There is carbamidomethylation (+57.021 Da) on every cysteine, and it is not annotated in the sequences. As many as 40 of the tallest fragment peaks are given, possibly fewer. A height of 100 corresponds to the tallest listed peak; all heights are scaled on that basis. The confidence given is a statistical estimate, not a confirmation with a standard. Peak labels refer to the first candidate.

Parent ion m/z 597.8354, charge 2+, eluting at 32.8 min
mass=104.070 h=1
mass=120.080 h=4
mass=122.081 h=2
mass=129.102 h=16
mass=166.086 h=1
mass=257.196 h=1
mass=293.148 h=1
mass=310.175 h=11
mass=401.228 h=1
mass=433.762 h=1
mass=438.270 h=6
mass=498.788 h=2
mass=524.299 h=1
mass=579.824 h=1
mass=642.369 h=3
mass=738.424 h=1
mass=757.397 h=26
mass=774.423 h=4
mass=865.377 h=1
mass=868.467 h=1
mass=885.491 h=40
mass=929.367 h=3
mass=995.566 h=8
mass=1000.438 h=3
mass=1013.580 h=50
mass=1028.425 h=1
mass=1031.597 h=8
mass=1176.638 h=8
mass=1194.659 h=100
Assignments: 310.175 -> y2 +KY; 438.270 -> y3 +K; 524.299 -> y8²⁺; 401.228 -> b3 +FPR; 642.369 -> b5 +LQ; 757.397 -> b6 +D; 885.491 -> b7 +K; 1013.580 -> b8 +K; 293.148 -> y2-NH3; 868.467 -> b7-NH3; 995.566 -> b8-H2O; 1194.659 -> prec; 257.196 -> internal KK; 738.424 -> internal PRLQDK; 120.080 -> Imm-F
What it could be:
  FPRLQDKKY [near certain]
Modifications: none | Backbone bonds with an ion: 6 of 8 | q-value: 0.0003 | Precursor neutral mass: 1193.656 Da | Stretches of unproven order: P2-R3, L4-Q5

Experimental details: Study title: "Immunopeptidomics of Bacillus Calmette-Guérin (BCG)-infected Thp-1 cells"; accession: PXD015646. Recorded for this sample: organism: Homo sapiens infected with Mycobacterium bovis BCG; strain: THP-1; material: macrophage-like cells (PMA-differentiated); treatment: infection with BCG-GFP; extract: HLA class I-bound peptides (W6/32 immunoprecipitation); fraction: pooled odd HPLC fractions. Which protease was used? None; the peptides were measured undigested. These spectra were measured on Orbitrap Fusion Lumos.